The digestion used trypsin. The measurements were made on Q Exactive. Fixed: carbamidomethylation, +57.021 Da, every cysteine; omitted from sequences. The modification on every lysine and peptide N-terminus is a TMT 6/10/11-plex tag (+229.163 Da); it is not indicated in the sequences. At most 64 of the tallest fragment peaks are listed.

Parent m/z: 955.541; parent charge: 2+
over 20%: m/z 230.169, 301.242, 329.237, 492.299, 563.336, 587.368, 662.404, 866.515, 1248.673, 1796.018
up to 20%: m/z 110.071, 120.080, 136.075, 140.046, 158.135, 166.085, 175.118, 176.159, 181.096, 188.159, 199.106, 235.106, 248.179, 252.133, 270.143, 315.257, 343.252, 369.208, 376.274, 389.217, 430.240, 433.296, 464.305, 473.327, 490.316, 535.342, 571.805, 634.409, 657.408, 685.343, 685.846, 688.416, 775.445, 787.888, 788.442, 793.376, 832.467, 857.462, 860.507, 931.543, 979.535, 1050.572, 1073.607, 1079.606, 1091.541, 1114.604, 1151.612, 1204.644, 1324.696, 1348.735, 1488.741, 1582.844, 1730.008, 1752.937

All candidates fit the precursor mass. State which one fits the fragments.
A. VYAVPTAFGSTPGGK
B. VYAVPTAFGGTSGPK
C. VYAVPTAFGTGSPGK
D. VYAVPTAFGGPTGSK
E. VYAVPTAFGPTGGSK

The answer is A. In terms of matched b and y ions, the counts are 17 for A, 14 for B, 14 for C, 13 for D and 13 for E.

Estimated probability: 99%
Explained peaks:
- immonium F, 120.08
- immonium Y, 136.08
- PT-18 internal, 181.10
- PT internal, 199.11
- cleaved tag, 230.17
- YA internal, 235.11
- PTA-18 internal, 252.13
- PTA internal, 270.14
- a1, 301.24
- b1, 329.24
- y1, 376.27
- y2, 433.30
- a2, 464.31
- y3, 490.32
- b2, 492.30
- a3, 535.34
- b3, 563.34
- y4, 587.37
- a4, 634.41
- b4, 662.40
- y5, 688.42
- y6, 775.45
- y7, 832.47
- b6, 860.51
- b7, 931.54
- y8, 979.54
- y9, 1050.57
- y10, 1151.61
- b10-18, 1204.64
- y11, 1248.67